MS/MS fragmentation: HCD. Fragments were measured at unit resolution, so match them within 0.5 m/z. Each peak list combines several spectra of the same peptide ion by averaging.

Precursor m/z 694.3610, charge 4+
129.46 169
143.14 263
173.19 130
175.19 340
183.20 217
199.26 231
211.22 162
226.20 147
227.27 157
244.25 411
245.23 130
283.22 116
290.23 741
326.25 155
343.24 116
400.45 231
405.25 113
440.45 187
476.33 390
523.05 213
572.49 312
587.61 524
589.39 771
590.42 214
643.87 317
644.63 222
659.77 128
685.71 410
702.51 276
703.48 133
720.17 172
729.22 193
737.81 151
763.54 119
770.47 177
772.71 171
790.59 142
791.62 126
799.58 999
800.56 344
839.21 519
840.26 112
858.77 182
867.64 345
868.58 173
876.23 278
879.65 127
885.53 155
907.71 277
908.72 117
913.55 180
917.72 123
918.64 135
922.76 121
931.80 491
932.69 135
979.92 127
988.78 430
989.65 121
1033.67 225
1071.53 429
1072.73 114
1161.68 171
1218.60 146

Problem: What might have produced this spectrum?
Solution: {"WRPLLAGIHELTSSDGQNPLIADDR": "99%"}

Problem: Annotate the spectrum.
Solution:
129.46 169 unknown
143.14 263 unknown
173.19 130 unknown
175.19 340 y1
183.20 217 unknown
199.26 231 unknown
211.22 162 unknown
226.20 147 unknown
227.27 157 unknown
244.25 411 unknown
245.23 130 unknown
283.22 116 unknown
290.23 741 y2
326.25 155 b2-NH3
343.24 116 b2
400.45 231 y7++
405.25 113 y3
440.45 187 b3
476.33 390 y4
523.05 213 b9++
572.49 312 unknown
587.61 524 b10++
589.39 771 y5
590.42 214 y5 M+1
643.87 317 b11++
644.63 222 unknown
659.77 128 b18+++
685.71 410 unknown
702.51 276 y6
703.48 133 y6 M+1
720.17 172 unknown
729.22 193 unknown
737.81 151 unknown
763.54 119 unknown
770.47 177 unknown
772.71 171 b14-H2O++
790.59 142 unknown
791.62 126 unknown
799.58 999 y7
800.56 344 y7 M+1
839.21 519 b15++
840.26 112 unknown
858.77 182 b16-H2O++
867.64 345 b16++
868.58 173 unknown
876.23 278 unknown
879.65 127 a8
885.53 155 unknown
907.71 277 b8
908.72 117 b8 M+1
913.55 180 y8
917.72 123 unknown
918.64 135 unknown
922.76 121 b17-H2O++
931.80 491 b17++
932.69 135 unknown
979.92 127 unknown
988.78 430 b18++
989.65 121 unknown
1033.67 225 unknown
1071.53 429 unknown
1072.73 114 unknown
1161.68 171 unknown
1218.60 146 unknown

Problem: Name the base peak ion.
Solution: Identity of m/z 799.58: y7 - the last 7 residues (PLIADDR), charge 1+.

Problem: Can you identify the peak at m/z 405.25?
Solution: Peak at m/z 405.25, assigned y3: the last 3 residues (DDR), charge 1+.

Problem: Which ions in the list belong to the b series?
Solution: b2, b3, b8, b9, b10, b11, b15, b16, b17 and b18.